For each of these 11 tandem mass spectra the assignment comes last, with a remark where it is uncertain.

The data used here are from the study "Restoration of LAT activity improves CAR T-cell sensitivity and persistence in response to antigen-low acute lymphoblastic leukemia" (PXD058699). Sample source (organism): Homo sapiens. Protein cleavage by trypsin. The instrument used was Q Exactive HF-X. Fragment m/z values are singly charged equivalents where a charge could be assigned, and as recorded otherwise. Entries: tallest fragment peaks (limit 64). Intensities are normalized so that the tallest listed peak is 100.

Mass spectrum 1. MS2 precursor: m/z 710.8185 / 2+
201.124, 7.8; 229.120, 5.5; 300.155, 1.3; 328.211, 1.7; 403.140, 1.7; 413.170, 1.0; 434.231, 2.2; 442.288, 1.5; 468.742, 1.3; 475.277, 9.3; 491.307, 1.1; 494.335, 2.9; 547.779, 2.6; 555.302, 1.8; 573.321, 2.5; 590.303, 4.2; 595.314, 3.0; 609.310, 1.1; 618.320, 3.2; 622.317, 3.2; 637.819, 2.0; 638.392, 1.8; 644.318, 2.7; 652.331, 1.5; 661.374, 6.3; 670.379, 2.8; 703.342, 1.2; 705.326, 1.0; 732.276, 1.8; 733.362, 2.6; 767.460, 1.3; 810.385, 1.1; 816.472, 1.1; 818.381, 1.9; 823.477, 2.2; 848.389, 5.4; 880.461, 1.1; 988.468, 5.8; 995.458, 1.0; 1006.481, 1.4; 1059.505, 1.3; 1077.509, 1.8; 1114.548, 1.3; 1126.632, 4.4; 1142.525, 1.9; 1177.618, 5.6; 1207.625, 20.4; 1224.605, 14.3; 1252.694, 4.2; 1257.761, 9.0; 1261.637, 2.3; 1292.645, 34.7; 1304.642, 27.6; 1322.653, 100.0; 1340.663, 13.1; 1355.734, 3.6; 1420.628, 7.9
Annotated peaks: 328.211 [y_2+ +FR[Label:13C(6)]], 475.277 [y_3+ +F], 590.303 [y_4+ +D], 705.326 [y_5+ +D], 434.231 [y_6++ +R[Label:13C(6)]], 229.120 [b_2+ +DL], 300.155 [b_3+ +A], 468.742 [y_7-H3PO4++], 547.779 [y_9-H3PO4++], 1207.625 [y_10-H3PO4+], 618.320 [b_6-H3PO4+], 733.362 [b_7-H3PO4+], 848.389 [b_8-H3PO4+], 995.458 [b_9-H3PO4+], 1142.525 [b_10-H3PO4+], 201.124 [a_2+], 1420.628 [parent+]
Best match: DLASS[Phospho]R[Label:13C(6)]DDFFR[Label:13C(6)]
Confidence in the match: likely, 80%
Other possibilities: DLAS[Phospho]SR[Label:13C(6)]DDFFR[Label:13C(6)] (unlikely, 20%)
The site of the modification is ambiguous.

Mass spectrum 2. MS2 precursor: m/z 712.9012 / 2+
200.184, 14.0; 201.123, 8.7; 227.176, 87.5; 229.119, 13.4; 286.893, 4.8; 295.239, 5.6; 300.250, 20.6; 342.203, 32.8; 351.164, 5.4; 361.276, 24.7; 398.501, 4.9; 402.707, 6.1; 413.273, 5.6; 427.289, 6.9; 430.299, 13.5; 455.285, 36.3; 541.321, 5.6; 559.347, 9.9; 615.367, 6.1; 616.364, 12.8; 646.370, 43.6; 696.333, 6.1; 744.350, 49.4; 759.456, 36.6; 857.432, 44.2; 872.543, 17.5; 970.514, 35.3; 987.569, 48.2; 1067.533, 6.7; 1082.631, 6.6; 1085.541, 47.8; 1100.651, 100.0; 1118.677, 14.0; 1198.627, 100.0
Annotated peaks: 361.276 [y_3+ +PIK[Label:2H(4)]], 744.350 [y_6+ +SES[Phospho]], 857.432 [y_7+ +I], 970.514 [y_8+ +L], 1085.541 [y_9+ +D], 1198.627 [y_10+ +L], 227.176 [b_2+ +II], 455.285 [b_4+ +LD], 430.299 [y_4-H3PO4+], 646.370 [y_6-H3PO4+], 759.456 [y_7-H3PO4+], 872.543 [y_8-H3PO4+], 987.569 [y_9-H3PO4+], 1067.533 [y_9-H2O+], 1100.651 [y_10-H3PO4+], 427.289 [a_4+], 201.123 [int. IS], 229.119 [int. LD], 342.203 [int. ILD]
Best match: IILDLISES[Phospho]PIK[Label:2H(4)]
Confidence in the match: probable, 95%
Other possibilities: n/a

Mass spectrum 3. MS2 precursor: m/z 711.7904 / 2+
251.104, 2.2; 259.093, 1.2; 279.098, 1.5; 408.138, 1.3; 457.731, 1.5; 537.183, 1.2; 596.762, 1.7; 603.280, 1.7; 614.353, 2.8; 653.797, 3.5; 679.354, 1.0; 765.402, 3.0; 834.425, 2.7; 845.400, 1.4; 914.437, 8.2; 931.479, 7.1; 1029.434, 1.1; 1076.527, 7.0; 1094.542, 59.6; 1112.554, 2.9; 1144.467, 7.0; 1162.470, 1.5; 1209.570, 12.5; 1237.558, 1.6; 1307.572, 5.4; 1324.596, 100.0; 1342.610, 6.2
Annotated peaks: 603.280 [y_5+], 765.402 [y_6+ +R[Label:13C(6)]], 596.762 [y_9++ +YPS[Phospho]], 834.425 [y_7-H3PO4+], 931.479 [y_8-H3PO4+], 1094.542 [y_9-H3PO4+], 1209.570 [y_10-H3PO4+], 1144.467 [b_10-H3PO4+], 251.104 [int. YS], 279.098 [int. DY]
Best match: DDYPS[Phospho]R[Label:13C(6)]GYSDR[Label:13C(6)]
Confidence in the match: confident, 98%
Other possibilities: n/a

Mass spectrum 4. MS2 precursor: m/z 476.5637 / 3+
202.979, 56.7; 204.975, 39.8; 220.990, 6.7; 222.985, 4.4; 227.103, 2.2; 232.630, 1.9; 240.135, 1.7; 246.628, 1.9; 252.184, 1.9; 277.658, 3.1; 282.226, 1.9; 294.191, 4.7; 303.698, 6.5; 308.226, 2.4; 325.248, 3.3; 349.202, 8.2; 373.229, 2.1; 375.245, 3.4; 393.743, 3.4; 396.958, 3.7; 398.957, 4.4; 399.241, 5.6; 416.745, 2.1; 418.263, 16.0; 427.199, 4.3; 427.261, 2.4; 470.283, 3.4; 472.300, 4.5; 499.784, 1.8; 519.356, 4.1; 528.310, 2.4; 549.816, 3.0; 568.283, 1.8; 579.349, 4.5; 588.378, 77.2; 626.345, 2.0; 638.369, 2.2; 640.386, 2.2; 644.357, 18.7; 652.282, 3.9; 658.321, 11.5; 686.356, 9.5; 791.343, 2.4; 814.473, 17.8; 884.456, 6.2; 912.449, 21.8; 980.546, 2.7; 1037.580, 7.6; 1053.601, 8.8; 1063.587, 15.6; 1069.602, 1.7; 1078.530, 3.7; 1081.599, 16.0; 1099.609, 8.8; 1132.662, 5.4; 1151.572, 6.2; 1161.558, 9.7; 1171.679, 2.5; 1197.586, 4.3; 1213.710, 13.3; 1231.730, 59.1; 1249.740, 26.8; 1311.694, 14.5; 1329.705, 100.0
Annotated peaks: 252.184 [y_2+ +TK[Label:2H(4)]], 325.248 [b_2+ +R[Label:13C(6)]R[Label:13C(6)]], 519.356 [b_4+ +PP], 686.356 [b_5+ +S[Phospho]], 912.449 [b_7+ +PE], 418.263 [y_4-H3PO4+], 644.357 [y_6-H3PO4+], 308.226 [b_2-NH3+], 588.378 [b_5-H3PO4+], 814.473 [b_7-H3PO4+], 1078.530 [b_9-H3PO4+], 884.456 [a_7+]
Best match: R[Label:13C(6)]R[Label:13C(6)]PPS[Phospho]PEPS[Phospho]TK[Label:2H(4)]
Confidence in the match: likely, 75%
Other possibilities: R[Label:13C(6)]R[Label:13C(6)]PPS[Phospho]PEPST[Phospho]K[Label:2H(4)] (unlikely, 20%)
The site of the modification is ambiguous.

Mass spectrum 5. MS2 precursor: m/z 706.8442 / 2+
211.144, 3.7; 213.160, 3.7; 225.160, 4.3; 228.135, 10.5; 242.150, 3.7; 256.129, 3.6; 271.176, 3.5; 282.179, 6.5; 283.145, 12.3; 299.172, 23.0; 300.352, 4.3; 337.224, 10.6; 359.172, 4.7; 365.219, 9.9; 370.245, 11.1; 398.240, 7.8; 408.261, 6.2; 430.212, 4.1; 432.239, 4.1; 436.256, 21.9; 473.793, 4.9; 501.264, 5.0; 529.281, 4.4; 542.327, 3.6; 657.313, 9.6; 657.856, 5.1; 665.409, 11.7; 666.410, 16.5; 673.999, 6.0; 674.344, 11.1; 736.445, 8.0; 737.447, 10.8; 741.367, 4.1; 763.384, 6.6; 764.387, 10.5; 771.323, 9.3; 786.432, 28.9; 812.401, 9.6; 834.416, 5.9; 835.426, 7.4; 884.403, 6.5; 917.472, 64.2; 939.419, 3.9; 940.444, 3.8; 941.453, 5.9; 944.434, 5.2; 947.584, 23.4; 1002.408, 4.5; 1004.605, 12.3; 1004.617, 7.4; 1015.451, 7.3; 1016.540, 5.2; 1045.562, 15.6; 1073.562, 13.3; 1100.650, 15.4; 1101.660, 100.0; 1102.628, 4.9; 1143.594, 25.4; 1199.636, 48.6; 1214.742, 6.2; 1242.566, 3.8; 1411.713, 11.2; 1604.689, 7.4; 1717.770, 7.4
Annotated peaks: 432.239 [y_3+ +HNR[Label:13C(6)]], 771.323 [y_6+ +TAS[Phospho]], 884.403 [y_7+ +I], 1015.451 [y_8+ +M], 1242.566 [y_11+ +AGV], 242.150 [b_3+ +AVA], 299.172 [b_4+ +G], 398.240 [b_5+ +V], 529.281 [b_6+ +M], 501.264 [y_4-H3PO4+], 786.432 [y_7-H3PO4+], 917.472 [y_8-H3PO4+], 1016.540 [y_9-H3PO4+], 1073.562 [y_10-H3PO4+], 271.176 [a_4+], 370.245 [a_5+], 657.856 [parent-H3PO4++], 228.135 [int. VAG], 359.172 [int. AGVM]
Best match: AVAGVMITAS[Phospho]HNR[Label:13C(6)]
Confidence in the match: likely, 75%
Other possibilities: AVAGVMIT[Phospho]ASHNR[Label:13C(6)] (unlikely, 20%)
The site of the modification is ambiguous.

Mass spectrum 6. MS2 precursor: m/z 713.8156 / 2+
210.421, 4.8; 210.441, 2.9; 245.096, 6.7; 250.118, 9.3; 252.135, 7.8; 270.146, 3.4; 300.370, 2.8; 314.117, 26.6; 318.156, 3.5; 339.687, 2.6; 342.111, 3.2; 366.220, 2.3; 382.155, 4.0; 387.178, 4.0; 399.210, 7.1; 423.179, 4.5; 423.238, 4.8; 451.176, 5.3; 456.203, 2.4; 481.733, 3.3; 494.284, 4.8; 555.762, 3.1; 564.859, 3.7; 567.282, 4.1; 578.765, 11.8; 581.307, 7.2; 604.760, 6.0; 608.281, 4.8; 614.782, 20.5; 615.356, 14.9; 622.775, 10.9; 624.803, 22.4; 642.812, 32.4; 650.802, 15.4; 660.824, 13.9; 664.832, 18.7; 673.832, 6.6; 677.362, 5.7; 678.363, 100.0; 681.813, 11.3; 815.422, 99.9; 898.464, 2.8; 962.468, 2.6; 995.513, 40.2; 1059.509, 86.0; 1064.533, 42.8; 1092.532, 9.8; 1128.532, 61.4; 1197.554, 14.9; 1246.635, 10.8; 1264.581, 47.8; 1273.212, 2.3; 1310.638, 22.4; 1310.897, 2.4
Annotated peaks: 366.220 [y_3+ +GQR[Label:13C(6)]], 423.238 [y_4+ +G], 494.284 [y_5+ +A], 581.307 [y_6+ +S], 678.363 [y_7+ +P], 339.687 [y_7++], 815.422 [y_8+ +H], 962.468 [y_9+ +M[Oxidation]], 481.733 [y_9++], 1059.509 [y_10+ +P], 399.210 [y_8-H2O++], 898.464 [y_9-CH4SO+], 995.513 [y_10-CH4SO+], 1128.532 [y_11-H3PO4+], 604.760 [y_11-H2O++], 608.281 [y_12-H3PO4++], 270.146 [b_3-H3PO4+], 664.832 [parent-H3PO4++], 681.813 [parent-CH4SO++], 245.096 [int. PM[Oxidation]], 382.155 [int. PM[Oxidation]H]
Best match: ISS[Phospho]PM[Oxidation]HPSAGGQR[Label:13C(6)]
Confidence in the match: likely, 70%
Other possibilities: IS[Phospho]SPM[Oxidation]HPSAGGQR[Label:13C(6)] (unlikely, 25%)
The site of the modification is ambiguous.

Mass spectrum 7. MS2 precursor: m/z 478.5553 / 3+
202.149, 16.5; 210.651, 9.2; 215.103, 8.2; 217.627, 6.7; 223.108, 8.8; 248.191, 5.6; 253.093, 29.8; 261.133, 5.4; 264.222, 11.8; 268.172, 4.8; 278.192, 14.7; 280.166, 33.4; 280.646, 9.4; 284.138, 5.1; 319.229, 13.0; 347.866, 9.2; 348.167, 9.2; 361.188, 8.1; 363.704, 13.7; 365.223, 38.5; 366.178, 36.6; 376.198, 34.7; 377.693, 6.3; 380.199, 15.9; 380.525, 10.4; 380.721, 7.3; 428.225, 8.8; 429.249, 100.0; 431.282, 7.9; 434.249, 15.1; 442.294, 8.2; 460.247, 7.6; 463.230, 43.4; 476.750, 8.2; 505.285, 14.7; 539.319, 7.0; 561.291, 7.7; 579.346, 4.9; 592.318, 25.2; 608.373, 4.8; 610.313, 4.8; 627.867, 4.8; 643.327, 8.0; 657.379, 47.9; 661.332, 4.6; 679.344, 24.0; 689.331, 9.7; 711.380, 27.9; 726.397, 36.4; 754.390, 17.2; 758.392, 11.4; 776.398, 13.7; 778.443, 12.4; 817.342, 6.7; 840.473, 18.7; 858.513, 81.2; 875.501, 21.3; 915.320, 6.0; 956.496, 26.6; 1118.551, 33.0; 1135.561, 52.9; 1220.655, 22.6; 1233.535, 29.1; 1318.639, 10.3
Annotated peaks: 268.172 [y_2+ +SR[Label:13C(6)]], 365.223 [y_3+ +P], 1318.639 [y_12+], 253.093 [b_2+ +DH], 366.178 [b_3+ +L], 463.230 [b_4+ +P], 280.646 [b_5++ +P], 434.249 [y_4-H3PO4+], 217.627 [y_4-H3PO4++], 505.285 [y_5-H3PO4+], 592.318 [y_6-H3PO4+], 679.344 [y_7-H3PO4+], 776.398 [y_8-H3PO4+], 1220.655 [y_12-H3PO4+], 348.167 [b_3-H2O+]
Best match: DHLPPPSSAS[Phospho]PSR[Label:13C(6)]
Confidence in the match: confident, 98%
Other possibilities: n/a

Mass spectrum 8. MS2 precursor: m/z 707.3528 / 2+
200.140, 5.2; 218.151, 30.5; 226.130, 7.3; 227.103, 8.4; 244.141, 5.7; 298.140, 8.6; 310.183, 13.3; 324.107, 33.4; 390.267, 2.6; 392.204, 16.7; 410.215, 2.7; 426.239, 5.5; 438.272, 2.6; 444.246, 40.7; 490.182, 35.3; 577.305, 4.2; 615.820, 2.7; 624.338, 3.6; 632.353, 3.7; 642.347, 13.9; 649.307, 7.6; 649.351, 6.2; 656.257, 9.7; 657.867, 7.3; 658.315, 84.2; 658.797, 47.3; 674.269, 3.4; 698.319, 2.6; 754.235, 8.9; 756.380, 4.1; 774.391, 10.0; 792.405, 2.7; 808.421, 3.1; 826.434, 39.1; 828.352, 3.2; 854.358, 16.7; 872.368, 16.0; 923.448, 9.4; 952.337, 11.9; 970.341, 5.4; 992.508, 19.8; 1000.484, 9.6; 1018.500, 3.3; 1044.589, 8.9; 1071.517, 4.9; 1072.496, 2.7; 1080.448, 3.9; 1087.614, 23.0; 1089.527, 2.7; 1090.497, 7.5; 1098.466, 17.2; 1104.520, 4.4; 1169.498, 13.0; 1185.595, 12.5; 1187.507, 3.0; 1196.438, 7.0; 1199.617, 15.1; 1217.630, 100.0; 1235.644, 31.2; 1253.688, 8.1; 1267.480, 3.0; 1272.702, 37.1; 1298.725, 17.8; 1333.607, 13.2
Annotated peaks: 310.183 [y_2+ +ER[Label:13C(6)]], 1185.595 [y_9+], 1104.520 [b_9+], 1087.614 [y_9-H3PO4+], 632.353 [b_6-H3PO4+]
Best match: IDGTR[Label:13C(6)]T[Phospho]PR[Label:13C(6)]DER[Label:13C(6)]
Confidence in the match: possible, 55%
Other possibilities: IDGT[Phospho]R[Label:13C(6)]TPR[Label:13C(6)]DER[Label:13C(6)] (unlikely, 15%)
The site of the modification is ambiguous.

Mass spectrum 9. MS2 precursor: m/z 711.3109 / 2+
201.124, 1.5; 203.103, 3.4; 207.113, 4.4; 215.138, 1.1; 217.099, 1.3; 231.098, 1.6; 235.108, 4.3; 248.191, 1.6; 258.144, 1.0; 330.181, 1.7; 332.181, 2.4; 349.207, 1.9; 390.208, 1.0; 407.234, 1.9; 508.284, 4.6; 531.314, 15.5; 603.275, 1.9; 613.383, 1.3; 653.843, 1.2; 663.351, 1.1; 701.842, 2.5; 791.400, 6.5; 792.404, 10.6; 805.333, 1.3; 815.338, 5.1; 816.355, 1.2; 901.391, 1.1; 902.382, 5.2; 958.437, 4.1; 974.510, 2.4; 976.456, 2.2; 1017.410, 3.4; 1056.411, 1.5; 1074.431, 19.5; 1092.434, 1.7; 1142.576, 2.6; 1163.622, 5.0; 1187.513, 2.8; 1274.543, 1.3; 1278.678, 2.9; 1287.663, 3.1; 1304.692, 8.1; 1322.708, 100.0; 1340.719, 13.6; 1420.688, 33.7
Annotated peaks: 248.191 [y_2+ +PK[Label:2H(4)]], 603.275 [y_5+ +SST[Phospho]], 902.382 [y_8+ +SPD], 1017.410 [y_9+ +D], 1074.431 [y_10+ +G], 1187.513 [y_11+ +I], 1274.543 [y_12+ +S], 235.108 [b_2+ +FS], 976.456 [y_10-H3PO4+], 1056.411 [y_10-H2O+], 217.099 [b_2-H2O+], 330.181 [b_3-H2O+], 207.113 [a_2+]
Best match: FSIGDSPDSST[Phospho]PK[Label:2H(4)]
Confidence in the match: possible, 55%
Other possibilities: FSIGDSPDS[Phospho]STPK[Label:2H(4)] (unlikely, 20%); FSIGDSPDSS[Phospho]TPK[Label:2H(4)] (unlikely, 20%)
The site of the modification is ambiguous.

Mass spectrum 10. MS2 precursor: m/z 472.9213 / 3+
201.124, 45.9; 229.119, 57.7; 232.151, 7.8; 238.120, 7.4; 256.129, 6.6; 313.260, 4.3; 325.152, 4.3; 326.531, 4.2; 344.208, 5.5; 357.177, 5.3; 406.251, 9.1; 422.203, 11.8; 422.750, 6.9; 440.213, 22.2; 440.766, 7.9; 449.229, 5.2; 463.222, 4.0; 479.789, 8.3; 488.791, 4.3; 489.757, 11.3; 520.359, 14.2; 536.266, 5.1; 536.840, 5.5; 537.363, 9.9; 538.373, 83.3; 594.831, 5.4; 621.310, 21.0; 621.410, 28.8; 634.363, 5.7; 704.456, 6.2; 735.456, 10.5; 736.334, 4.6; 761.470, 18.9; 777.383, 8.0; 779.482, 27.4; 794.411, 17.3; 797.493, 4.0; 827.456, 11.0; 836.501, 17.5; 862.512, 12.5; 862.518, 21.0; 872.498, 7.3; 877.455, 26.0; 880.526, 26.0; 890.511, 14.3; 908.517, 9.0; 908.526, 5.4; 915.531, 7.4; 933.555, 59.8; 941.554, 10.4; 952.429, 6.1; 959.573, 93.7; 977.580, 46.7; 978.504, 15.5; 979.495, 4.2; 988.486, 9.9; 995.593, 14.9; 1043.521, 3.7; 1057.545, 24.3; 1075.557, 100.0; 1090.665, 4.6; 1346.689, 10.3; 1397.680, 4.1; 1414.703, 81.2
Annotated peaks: 313.260 [y_2+ +R[Label:13C(6)]K[Label:2H(4)]], 538.373 [y_4+ +PQ], 877.455 [y_7+ +GTT[Phospho]], 978.504 [y_8+ +T], 489.757 [y_8++], 1075.557 [y_9+ +P], 594.831 [y_10++ +I], 229.119 [b_2+ +LD], 520.359 [y_4-H2O+], 621.410 [y_5-H3PO4+], 779.482 [y_7-H3PO4+], 880.526 [y_8-H3PO4+], 440.766 [y_8-H3PO4++], 977.580 [y_9-H3PO4+], 1057.545 [y_9-H2O+], 1090.665 [y_10-H3PO4+], 201.124 [a_2+], 238.120 [int. PTG-H2O], 256.129 [int. PTG], 357.177 [int. PTGT], 979.495 [y_8+ iso1]
Best match: LDIPTGTT[Phospho]PQR[Label:13C(6)]K[Label:2H(4)]
Confidence in the match: probable, 95%
Other possibilities: n/a

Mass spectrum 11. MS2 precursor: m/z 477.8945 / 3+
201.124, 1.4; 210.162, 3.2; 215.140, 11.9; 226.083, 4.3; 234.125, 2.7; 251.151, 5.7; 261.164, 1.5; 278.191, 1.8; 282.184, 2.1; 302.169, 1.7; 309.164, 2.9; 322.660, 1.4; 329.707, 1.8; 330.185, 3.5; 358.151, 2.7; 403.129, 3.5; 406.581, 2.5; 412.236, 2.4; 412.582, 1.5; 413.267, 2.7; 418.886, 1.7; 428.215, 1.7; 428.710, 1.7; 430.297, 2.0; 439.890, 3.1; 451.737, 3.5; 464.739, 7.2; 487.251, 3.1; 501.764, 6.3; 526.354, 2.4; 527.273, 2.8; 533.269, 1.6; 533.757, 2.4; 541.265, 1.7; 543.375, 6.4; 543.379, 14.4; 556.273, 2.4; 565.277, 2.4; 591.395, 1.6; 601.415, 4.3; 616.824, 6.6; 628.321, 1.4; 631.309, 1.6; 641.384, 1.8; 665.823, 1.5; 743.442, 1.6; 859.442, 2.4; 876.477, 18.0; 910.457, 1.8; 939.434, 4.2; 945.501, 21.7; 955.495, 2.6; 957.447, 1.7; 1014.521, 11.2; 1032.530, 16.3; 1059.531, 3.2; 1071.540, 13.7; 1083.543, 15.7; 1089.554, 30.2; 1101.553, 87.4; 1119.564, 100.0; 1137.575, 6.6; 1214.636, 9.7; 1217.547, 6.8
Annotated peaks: 430.297 [y_3+ +SR[Label:13C(6)]R[Label:13C(6)]], 543.375 [y_4+ +L], 329.707 [y_5++ +D], 876.477 [y_7+ +SM], 1217.547 [y_10+ +SSS[Phospho]], 665.823 [y_11++ +L], 215.140 [b_2+ +TL], 302.169 [b_3+ +S], 413.267 [y_3-NH3+], 526.354 [y_4-NH3+], 641.384 [y_5-NH3+], 859.442 [y_7-NH3+], 945.501 [y_8-H3PO4+], 1032.530 [y_9-H3PO4+], 1119.564 [y_10-H3PO4+], 616.824 [y_11-H3PO4++], 201.124 [int. LS]
Best match: TLSSS[Phospho]SMDLSR[Label:13C(6)]R[Label:13C(6)]
Confidence in the match: possible, 45%
Other possibilities: TLSS[Phospho]SSMDLSR[Label:13C(6)]R[Label:13C(6)] (possible, 40%); TLS[Phospho]SSSMDLSR[Label:13C(6)]R[Label:13C(6)] (unlikely, 10%)
The site of the modification is ambiguous.